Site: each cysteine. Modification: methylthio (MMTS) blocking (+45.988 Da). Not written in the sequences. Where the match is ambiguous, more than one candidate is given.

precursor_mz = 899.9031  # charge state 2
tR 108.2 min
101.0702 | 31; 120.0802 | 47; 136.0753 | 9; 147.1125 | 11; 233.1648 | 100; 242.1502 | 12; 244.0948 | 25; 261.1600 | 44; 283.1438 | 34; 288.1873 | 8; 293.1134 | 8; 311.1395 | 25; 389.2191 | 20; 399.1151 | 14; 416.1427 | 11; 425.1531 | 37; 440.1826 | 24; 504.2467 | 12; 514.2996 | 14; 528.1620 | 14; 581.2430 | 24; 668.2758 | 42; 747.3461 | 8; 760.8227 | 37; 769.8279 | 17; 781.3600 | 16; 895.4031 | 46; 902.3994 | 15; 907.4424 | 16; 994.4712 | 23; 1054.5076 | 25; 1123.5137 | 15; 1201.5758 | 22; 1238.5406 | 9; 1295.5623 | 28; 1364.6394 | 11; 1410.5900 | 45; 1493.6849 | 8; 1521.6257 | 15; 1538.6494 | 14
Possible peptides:
#1 FLQDGDEVNLSGVCEK (secure, 99%)
Mods: only the fixed ones
Elemental formula: C75H119N19O28S2
Share of listed intensity explained: 73%
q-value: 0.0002
Neutral mass: 1797.792 Da
Order not shown by the fragments: F1-L2, G12-V13, C14-E15
Fragment ions:
101.0702 | 31 Imm-Q; 120.0802 | 47 Imm-F; 136.0753 | 9 unknown; 147.1125 | 11 y1; 233.1648 | 100 a2; 242.1502 | 12 int. LQ; 244.0948 | 25 int. QD; 261.1600 | 44 b2; 283.1438 | 34 unknown; 288.1873 | 8 unknown; 293.1134 | 8 unknown; 311.1395 | 25 unknown; 389.2191 | 20 b3; 399.1151 | 14 unknown; 416.1427 | 11 int. QDGD; 425.1531 | 37 y3; 440.1826 | 24 unknown; 504.2467 | 12 b4; 514.2996 | 14 unknown; 528.1620 | 14 unknown; 581.2430 | 24 y5; 668.2758 | 42 y6; 747.3461 | 8 unknown; 760.8227 | 37 y14-18^2+; 769.8279 | 17 y14^2+; 781.3600 | 16 y7; 895.4031 | 46 y8; 902.3994 | 15 unknown; 907.4424 | 16 unknown; 994.4712 | 23 y9; 1054.5076 | 25 unknown; 1123.5137 | 15 y10; 1201.5758 | 22 unknown; 1238.5406 | 9 y11; 1295.5623 | 28 y12; 1364.6394 | 11 unknown; 1410.5900 | 45 y13; 1493.6849 | 8 unknown; 1521.6257 | 15 y14-17; 1538.6494 | 14 y14

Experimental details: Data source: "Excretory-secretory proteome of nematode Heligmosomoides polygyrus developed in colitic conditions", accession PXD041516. Sample origin: Heligmosomoides polygyrus bakeri. L4 larvae collected 6 days post infection, cultured in vitro by sex; excretory-secretory proteins trypsin digested; LC-MS/MS on LTQ Orbitrap Elite (HCD); Mascot search against NCBInr Nematoda. Conditions of this sample: material: excretory-secretory products; time: L4 stage (6 days post infection). Proteolytic enzyme: trypsin. The instrument in this experiment was LTQ Orbitrap Elite.